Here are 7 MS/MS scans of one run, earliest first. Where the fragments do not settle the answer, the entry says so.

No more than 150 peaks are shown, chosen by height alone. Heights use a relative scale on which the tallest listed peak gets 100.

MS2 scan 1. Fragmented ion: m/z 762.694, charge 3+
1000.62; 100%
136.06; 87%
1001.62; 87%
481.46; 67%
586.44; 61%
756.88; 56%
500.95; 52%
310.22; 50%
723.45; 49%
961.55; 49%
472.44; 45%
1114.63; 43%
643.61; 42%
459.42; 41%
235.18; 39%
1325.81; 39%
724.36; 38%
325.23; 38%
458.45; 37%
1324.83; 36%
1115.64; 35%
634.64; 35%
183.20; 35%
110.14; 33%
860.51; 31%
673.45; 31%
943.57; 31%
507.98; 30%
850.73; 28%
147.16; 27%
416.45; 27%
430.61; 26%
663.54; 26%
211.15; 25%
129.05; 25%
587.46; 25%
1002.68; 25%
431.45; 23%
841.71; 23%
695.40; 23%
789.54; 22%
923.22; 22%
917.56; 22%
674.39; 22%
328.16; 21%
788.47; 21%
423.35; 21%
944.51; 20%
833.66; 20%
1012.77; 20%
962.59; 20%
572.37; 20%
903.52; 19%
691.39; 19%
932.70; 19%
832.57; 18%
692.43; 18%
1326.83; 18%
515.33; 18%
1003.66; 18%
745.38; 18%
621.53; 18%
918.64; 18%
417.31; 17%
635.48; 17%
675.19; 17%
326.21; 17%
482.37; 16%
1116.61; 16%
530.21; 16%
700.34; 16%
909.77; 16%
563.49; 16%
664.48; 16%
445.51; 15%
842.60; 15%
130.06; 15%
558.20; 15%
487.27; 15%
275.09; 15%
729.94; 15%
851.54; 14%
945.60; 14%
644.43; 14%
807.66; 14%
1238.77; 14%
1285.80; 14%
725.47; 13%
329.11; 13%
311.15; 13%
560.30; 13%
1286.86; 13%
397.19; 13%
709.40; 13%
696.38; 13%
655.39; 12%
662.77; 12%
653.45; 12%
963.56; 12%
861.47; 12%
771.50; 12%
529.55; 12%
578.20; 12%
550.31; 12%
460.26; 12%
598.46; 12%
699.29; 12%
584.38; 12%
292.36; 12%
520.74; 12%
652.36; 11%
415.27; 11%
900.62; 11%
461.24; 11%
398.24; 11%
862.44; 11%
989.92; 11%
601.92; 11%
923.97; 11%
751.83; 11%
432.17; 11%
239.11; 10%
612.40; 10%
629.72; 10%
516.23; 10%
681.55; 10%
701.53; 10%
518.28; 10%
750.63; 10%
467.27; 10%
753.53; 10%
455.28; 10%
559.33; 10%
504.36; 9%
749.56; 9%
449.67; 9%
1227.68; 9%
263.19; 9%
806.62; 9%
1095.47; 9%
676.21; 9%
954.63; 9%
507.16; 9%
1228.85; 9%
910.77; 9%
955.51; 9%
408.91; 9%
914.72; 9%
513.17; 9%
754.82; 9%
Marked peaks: y1 at 147.16, y2 at 310.22, y3 at 423.35, y4 at 586.44, y5 at 673.45, y6 at 788.47, y7 at 903.52, y8 at 1000.62, y8^2 at 500.95, y9 at 1114.63, y10 at 1227.68, y11 at 1324.83, y16^2 at 954.63, b2 at 263.19, b4 at 515.33, b6 at 723.45, b7 at 860.51, b8 at 961.55, b8^2 at 481.46, b11 at 1285.80, b11^2 at 643.61, b13^2 at 749.56, y6-NH3 at 771.50, b8-H2O at 943.57, a2 at 235.18, y14^2 or b15^2 at 850.73, imm H at 110.14, imm Y at 136.06, y4 M+1 at 587.46, b7 M+1 at 861.47, b8-H2O M+1 at 944.51, b8 M+1 at 962.59, y9 M+1 at 1115.64, y10 M+1 at 1228.85, b11 M+1 at 1286.86
Top candidate: VYDHAHHTPLNPDDSYLYK selected as M+1 - firm, 98%
Modified residues: none
Backbone bonds with an ion: 16 of 18
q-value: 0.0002
Order not shown by the fragments: V1-Y2, A5-H6

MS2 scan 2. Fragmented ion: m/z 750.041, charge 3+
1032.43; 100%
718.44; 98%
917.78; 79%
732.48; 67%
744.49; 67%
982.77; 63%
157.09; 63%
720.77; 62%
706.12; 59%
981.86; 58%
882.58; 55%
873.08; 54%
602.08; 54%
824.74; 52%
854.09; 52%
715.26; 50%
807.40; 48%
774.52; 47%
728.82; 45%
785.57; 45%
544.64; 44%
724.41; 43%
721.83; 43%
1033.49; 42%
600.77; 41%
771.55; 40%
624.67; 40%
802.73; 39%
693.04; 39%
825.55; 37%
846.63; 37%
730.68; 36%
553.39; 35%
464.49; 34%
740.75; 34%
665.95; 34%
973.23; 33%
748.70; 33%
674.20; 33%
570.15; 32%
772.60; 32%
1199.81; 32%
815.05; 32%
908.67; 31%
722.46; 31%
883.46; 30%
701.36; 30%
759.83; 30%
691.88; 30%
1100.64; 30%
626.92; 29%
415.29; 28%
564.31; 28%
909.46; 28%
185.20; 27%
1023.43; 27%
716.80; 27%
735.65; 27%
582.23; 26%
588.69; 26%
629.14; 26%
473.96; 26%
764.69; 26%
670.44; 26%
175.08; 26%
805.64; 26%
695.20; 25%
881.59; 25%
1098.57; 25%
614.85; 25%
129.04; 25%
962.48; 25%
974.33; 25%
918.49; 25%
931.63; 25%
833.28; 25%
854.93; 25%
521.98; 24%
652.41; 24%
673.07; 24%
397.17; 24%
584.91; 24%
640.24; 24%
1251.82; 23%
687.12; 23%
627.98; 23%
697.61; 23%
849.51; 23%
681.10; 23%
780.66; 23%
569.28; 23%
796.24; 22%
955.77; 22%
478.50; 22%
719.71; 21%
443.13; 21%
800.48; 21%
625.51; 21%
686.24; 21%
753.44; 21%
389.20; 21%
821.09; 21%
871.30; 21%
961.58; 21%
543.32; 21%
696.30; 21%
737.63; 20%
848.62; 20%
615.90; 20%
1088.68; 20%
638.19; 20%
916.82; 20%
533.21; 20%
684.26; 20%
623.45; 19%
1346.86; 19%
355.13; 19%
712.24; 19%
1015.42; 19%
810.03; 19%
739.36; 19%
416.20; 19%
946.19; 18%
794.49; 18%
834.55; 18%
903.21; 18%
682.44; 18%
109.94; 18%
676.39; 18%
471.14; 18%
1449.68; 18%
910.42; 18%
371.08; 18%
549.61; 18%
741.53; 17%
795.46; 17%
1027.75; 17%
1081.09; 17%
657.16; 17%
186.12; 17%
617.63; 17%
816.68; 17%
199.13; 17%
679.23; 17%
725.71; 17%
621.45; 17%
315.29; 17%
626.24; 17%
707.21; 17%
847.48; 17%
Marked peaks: y1 at 175.08, y5 at 621.45, y6 at 718.44, y7 at 846.63, y8 at 961.58, y9 at 1098.57, y10 at 1199.81, y10^2 at 600.77, y11^2 at 674.20, y12^2 at 724.41, y14^2 at 824.74, y15^2 at 881.59, y17^2 at 981.86, y18^2 at 1032.43, y19^3 at 720.77, b2 at 185.20, b4 at 415.29, b8 at 800.48, b4-H2O at 397.17, b7-NH3 at 684.26, a2 or y1-H2O at 157.09, b6-H2O or y15-H2O^3 at 582.23, b7 or b13^2 at 701.36, imm H at 109.94, y7 M+1 at 847.48
Top candidate: SPTEANTVTFTHDKPVEFAR selected as M+1 - firm, 99%
Modified residues: none
Backbone bonds with an ion: 15 of 19
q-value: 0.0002
Order not shown by the fragments: T7-V8, V16-A19

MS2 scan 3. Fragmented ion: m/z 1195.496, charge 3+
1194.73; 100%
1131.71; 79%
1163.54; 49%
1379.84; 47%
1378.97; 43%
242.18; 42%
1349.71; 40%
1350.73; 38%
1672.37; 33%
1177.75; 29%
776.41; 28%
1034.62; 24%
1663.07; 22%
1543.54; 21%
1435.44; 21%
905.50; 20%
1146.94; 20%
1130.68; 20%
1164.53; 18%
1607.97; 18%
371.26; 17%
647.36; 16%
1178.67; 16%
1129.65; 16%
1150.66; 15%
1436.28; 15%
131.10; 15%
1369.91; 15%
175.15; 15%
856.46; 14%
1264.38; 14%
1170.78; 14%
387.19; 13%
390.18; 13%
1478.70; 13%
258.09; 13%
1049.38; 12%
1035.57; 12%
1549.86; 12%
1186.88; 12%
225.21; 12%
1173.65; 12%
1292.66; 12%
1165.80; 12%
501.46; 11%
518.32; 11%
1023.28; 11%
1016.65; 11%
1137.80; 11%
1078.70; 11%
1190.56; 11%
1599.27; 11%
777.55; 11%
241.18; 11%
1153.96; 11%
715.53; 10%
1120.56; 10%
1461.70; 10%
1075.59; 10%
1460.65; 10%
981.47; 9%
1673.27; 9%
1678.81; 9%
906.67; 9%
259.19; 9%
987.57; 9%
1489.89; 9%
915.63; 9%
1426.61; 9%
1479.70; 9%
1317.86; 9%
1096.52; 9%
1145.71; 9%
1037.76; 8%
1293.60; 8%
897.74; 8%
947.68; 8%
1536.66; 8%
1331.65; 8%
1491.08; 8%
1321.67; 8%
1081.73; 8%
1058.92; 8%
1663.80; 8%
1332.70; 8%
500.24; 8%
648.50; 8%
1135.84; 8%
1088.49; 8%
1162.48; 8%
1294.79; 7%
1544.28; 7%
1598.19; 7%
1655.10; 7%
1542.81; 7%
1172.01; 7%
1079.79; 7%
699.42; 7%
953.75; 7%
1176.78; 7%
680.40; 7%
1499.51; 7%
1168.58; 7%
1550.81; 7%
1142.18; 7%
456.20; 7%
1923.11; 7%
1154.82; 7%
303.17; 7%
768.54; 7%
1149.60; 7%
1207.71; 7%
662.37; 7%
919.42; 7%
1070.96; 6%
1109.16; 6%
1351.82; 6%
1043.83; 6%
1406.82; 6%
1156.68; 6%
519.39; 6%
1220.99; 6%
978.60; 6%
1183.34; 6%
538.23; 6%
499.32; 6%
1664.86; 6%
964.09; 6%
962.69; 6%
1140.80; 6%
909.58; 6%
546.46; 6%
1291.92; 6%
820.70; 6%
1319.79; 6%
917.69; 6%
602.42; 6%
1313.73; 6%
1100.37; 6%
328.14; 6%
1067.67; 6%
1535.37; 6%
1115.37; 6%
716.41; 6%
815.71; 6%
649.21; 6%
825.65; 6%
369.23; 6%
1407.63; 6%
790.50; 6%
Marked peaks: y1 at 175.15, y3 at 303.17, y4 at 390.18, y5 at 518.32, y6 at 647.36, y7 at 776.41, y8 at 905.50, y9 at 1034.62, y10 at 1163.54, y11 at 1292.66, y12 at 1349.71, y13 at 1478.70, y15 at 1678.81, y16^2 at 897.74, y22^2 at 1264.38, y23^2 at 1321.67, y25^2 at 1378.97, y26^2 at 1435.44, y27^2 at 1499.51, y28^2 at 1542.81, b2 at 242.18, b3 at 371.26, b4 at 500.24, b6 at 715.53, b17^2 at 953.75, b2-NH3 at 225.21, y13-NH3 or a13 at 1461.70, y6 M+1 at 648.50, b6 M+1 at 716.41, y7 M+1 at 777.55, y8 M+1 at 906.67, y9 M+1 at 1035.57, y10 M+1 at 1164.53, y11 M+1 at 1293.60, y12 M+1 at 1350.73, y13 M+1 at 1479.70
Top candidate: IQEESQLGGDRFEGDEDEAEGEEEEEEQSGAR selected as M+1 - good, 95%
Modified residues: none
Backbone bonds with an ion: 22 of 31
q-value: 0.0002
Order not shown by the fragments: I1-Q2, R11-E16, E18-A19, G30-A31

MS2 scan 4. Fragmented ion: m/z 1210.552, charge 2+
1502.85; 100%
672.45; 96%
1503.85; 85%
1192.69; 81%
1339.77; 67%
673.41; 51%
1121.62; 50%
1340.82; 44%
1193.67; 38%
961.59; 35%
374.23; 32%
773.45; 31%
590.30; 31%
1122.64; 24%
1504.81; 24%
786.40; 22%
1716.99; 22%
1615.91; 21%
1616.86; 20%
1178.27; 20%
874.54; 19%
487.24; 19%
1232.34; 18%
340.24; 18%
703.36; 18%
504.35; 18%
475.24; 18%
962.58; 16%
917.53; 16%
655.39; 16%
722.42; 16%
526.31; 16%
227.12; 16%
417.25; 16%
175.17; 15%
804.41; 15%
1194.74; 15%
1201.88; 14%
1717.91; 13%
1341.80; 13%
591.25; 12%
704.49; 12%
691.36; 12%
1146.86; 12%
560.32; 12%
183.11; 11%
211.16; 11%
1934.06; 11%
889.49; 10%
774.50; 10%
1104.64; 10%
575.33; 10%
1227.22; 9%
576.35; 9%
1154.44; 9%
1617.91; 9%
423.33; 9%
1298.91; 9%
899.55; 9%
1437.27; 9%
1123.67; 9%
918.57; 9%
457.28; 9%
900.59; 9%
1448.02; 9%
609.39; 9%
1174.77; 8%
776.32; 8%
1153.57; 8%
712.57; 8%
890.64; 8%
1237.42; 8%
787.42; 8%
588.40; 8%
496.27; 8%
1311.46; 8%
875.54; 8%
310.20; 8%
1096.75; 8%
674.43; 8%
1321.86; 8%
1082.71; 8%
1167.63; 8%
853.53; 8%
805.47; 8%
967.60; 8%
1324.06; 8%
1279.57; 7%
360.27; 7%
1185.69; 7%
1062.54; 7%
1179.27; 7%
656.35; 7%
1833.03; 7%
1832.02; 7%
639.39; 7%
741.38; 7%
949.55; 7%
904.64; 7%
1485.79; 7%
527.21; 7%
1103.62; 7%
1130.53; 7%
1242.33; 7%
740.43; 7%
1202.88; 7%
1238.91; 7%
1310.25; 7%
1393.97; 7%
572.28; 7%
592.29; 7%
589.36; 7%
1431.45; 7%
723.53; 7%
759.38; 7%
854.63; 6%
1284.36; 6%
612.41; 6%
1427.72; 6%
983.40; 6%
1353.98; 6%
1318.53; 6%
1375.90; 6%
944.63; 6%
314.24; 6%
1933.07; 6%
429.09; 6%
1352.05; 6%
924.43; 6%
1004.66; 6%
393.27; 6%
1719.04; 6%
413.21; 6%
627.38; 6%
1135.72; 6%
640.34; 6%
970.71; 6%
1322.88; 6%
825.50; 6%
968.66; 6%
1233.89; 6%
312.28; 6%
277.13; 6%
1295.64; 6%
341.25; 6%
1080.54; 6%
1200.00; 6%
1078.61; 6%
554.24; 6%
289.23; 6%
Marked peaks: y1 at 175.17, y2 at 289.23, y3 at 360.27, y4 at 417.25, y5 at 504.35, y6 at 575.33, y7 at 672.45, y8 at 773.45, y9 at 874.54, y10 at 961.59, y11 at 1121.62, y12 at 1192.69, y13 at 1339.77, y14 at 1502.85, y15 at 1615.91, y16 at 1716.99, y17 at 1832.02, y18 at 1933.07, y21^2 at 1153.57, b2 at 211.16, b3 at 340.24, b4 at 487.24, b5 at 588.40, b6 at 703.36, b7 at 804.41, b8 at 917.53, b9 at 1080.54, y7-NH3 at 655.39, y10-NH3 at 944.63, y11-H2O at 1103.62, y14-NH3 at 1485.79, b7-H2O at 786.40, b8-H2O at 899.55, b9-H2O at 1062.54, a2 at 183.11, a3 at 312.28, a5 at 560.32, a8 at 889.49, y7-NH3 M+1 at 656.35, y7 M+1 at 673.41, y8 M+1 at 774.50, b7-H2O M+1 at 787.42, b7 M+1 at 805.47, y9 M+1 at 875.54, b8 M+1 at 918.57, y10 M+1 at 962.58, y11 M+1 at 1122.64, y12 M+1 at 1193.67, y13 M+1 at 1340.82, y14 M+1 at 1503.85, y15 M+1 at 1616.86, y16 M+1 at 1717.91, y17 M+1 at 1833.03
Top candidate: LPEM(ox)TDTIYFAC(cam)STTPASGANR selected as M+1 - firm, 99%
Modified residues: oxidation on M4 and carbamidomethylation on C12
Backbone bonds with an ion: 21 of 21
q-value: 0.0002
Order not shown by the fragments: none

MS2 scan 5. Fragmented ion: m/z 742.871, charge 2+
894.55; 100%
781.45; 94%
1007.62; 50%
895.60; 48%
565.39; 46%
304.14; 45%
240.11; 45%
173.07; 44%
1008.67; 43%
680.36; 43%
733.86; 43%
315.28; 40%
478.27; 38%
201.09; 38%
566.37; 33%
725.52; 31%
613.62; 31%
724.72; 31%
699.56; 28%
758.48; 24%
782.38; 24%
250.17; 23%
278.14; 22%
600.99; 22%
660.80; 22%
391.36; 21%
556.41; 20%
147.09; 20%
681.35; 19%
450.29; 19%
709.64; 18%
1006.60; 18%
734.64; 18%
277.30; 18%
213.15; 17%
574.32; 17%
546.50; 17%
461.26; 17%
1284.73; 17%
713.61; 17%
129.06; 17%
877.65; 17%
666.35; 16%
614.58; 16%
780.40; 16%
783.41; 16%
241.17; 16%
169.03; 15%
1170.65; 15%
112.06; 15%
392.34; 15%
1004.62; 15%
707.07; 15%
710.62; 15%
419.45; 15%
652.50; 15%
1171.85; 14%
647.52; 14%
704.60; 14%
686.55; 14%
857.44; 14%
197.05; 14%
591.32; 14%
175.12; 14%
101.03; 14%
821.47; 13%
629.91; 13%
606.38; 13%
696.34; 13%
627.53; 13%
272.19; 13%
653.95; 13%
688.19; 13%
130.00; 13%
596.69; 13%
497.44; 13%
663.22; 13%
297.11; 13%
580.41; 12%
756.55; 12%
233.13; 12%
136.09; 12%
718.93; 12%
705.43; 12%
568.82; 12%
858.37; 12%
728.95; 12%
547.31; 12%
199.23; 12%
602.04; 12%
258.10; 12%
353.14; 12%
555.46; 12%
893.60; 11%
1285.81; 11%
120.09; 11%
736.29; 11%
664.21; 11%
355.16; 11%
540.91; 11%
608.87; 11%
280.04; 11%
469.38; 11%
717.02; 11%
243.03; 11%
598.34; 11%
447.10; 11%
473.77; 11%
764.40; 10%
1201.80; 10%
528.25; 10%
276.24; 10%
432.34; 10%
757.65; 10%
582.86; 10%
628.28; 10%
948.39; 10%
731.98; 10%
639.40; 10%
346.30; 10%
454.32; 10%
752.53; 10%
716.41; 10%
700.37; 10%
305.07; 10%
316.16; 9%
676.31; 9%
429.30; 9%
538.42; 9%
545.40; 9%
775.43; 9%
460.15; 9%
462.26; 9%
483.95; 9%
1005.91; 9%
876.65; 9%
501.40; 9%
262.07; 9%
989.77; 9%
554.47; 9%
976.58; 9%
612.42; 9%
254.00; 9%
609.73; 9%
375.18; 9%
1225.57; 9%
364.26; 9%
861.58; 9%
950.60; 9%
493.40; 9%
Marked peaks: y1 at 175.12, y2 at 304.14, y4 at 566.37, y5 at 680.36, y6 at 781.45, y7 at 894.55, y8 at 1007.62, y9 at 1170.65, y10 at 1284.73, b2 at 201.09, b3 at 315.28, b4 at 478.27, b5 at 591.32, y6-NH3 at 764.40, b4-NH3 at 461.26, b5-NH3 at 574.32, a4 at 450.29, parent-H2O^2 at 733.86, imm F at 120.09, imm Y at 136.09, y5 M+1 at 681.35, y6 M+1 at 782.38, y7 M+1 at 895.60, y10 M+1 at 1285.81
Top candidate: SLNYLLTNFN(deam)ER - tentative, 60% or SLNYLLTN(deam)FNER - speculative, 35%

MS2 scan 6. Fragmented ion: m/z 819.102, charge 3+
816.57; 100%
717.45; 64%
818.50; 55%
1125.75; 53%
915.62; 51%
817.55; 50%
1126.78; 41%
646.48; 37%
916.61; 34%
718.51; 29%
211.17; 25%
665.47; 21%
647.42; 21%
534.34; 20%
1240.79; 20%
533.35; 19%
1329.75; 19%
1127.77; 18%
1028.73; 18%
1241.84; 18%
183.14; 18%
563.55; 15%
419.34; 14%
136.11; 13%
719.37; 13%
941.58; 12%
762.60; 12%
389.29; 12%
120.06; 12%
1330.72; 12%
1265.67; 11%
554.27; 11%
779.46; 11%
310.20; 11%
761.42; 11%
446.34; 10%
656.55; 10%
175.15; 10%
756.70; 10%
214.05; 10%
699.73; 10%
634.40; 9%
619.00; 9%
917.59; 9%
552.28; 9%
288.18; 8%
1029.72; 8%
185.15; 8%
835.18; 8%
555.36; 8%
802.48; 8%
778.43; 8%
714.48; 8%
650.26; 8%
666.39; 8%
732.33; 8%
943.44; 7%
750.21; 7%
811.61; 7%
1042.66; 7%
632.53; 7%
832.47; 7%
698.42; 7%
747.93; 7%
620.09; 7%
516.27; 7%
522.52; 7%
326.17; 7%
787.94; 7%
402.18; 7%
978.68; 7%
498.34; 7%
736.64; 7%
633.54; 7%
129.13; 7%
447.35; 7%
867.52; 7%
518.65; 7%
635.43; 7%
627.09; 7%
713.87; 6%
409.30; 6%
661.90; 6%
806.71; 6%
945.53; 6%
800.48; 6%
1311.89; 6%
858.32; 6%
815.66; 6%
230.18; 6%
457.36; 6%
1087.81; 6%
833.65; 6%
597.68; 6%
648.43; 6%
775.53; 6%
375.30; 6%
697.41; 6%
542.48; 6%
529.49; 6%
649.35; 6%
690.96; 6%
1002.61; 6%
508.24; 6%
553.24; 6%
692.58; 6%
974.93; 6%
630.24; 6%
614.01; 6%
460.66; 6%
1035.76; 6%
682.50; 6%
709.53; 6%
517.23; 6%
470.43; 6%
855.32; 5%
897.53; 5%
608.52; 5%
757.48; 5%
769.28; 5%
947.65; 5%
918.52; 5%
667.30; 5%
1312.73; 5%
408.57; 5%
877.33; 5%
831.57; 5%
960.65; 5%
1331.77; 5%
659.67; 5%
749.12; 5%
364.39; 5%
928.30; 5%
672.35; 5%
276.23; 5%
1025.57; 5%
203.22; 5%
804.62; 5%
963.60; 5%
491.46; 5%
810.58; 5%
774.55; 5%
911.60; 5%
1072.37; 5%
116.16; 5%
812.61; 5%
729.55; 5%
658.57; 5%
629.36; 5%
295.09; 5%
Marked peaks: y1 at 175.15, y3 at 419.34, y4 at 533.35, y5 at 646.48, y6 at 717.45, y7 at 816.57, y8 at 915.62, y9 at 1028.73, y10 at 1125.75, y10^2 at 563.55, y11 at 1240.79, y12 at 1311.89, b6 at 778.43, b7 at 941.58, b8 at 1042.66, b11 at 1329.75, b12^2 at 713.87, b8-NH3 at 1025.57, y12^2 or b11-H2O^2 at 656.55, b5 or b11^2 at 665.47, b6-NH3 or b13-H2O^2 at 761.42, imm Y at 136.11, y6 M+1 at 718.51, y7 M+1 at 817.55, y8 M+1 at 916.61, y9 M+1 at 1029.72, y10 M+1 at 1126.78, y11 M+1 at 1241.84, y12 M+1 at 1312.73, b11 M+1 at 1330.72
Top candidate: FM(ox)KNQIYTTADPLVVAINPFR selected as M+1 - firm, 99%
Modified residues: oxidation on M2
Backbone bonds with an ion: 14 of 20
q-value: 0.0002
Order not shown by the fragments: F1-I6, P19-F20

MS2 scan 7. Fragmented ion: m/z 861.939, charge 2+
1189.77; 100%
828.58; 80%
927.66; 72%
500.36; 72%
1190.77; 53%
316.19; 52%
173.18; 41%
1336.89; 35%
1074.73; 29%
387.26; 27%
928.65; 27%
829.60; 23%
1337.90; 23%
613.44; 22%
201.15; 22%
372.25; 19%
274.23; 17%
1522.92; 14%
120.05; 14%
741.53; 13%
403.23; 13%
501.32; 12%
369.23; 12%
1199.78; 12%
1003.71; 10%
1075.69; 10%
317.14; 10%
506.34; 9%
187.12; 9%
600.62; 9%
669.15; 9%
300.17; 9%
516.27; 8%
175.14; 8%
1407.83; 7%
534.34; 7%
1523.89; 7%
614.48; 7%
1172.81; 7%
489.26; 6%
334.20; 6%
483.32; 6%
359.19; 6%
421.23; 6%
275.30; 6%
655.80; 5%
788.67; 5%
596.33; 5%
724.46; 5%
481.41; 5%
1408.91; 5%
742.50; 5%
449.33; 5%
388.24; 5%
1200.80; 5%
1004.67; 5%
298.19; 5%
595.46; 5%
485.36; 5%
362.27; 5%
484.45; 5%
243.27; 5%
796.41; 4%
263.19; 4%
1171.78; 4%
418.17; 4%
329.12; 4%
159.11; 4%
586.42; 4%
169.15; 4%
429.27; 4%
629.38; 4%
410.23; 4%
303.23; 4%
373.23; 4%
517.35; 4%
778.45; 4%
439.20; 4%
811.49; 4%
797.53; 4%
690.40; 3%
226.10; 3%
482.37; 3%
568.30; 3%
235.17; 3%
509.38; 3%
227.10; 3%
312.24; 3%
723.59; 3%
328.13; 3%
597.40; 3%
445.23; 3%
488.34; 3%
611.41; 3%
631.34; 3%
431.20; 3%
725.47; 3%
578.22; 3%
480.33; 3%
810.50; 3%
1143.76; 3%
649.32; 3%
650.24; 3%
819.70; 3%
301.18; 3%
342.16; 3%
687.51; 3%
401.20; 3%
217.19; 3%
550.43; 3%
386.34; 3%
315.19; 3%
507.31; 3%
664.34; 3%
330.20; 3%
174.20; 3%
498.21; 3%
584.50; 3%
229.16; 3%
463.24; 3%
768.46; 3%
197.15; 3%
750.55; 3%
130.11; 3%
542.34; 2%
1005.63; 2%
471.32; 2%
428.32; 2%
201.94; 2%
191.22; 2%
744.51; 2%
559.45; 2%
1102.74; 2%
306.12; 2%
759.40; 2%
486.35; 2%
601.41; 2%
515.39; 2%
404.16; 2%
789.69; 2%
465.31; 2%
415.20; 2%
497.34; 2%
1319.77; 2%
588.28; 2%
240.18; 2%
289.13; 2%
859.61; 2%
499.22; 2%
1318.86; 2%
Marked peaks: y1 at 175.14, y2 at 274.23, y3 at 403.23, y4 at 500.36, y5 at 613.44, y6 at 741.53, y7 at 828.58, y8 at 927.66, y9 at 1074.73, y10 at 1189.77, y11 at 1336.89, y11^2 at 669.15, y12 at 1407.83, y13 at 1522.92, b2 at 201.15, b3 at 316.19, b4 at 387.26, b5 at 534.34, b6 at 649.32, b7 at 796.41, y4-NH3 at 483.32, y6-NH3 at 724.46, y7-H2O at 810.50, y7-NH3 at 811.49, y10-H2O at 1171.78, y11-H2O at 1318.86, y11-NH3 at 1319.77, b3-H2O at 298.19, b4-H2O at 369.23, b5-H2O at 516.27, b6-H2O at 631.34, b7-H2O at 778.45, a2 at 173.18, a5 at 506.34, imm F at 120.05, b4 M+1 at 388.24, y3 M+1 at 404.16, y4 M+1 at 501.32, b5-H2O M+1 at 517.35, y5 M+1 at 614.48, y6-NH3 M+1 at 725.47, y6 M+1 at 742.50, y7 M+1 at 829.60, y8 M+1 at 928.65, y9 M+1 at 1075.69, y10 M+1 at 1190.77, y11 M+1 at 1337.90, y12 M+1 at 1408.91, y13 M+1 at 1523.89
Top candidate: SIDAFN(deam)FVSQLPEVR - firm, 98%
Modified residues: deamidation on N6
Backbone bonds with an ion: 13 of 14
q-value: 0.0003
Order not shown by the fragments: S1-I2

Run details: The biological source of the sample is Toxoplasma gondii. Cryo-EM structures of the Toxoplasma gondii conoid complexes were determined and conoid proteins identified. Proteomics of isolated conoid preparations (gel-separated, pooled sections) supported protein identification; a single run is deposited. enzyme=trypsin. Acquired on Orbitrap Eclipse. Fragment masses are of low resolution, good to about 0.5 m/z.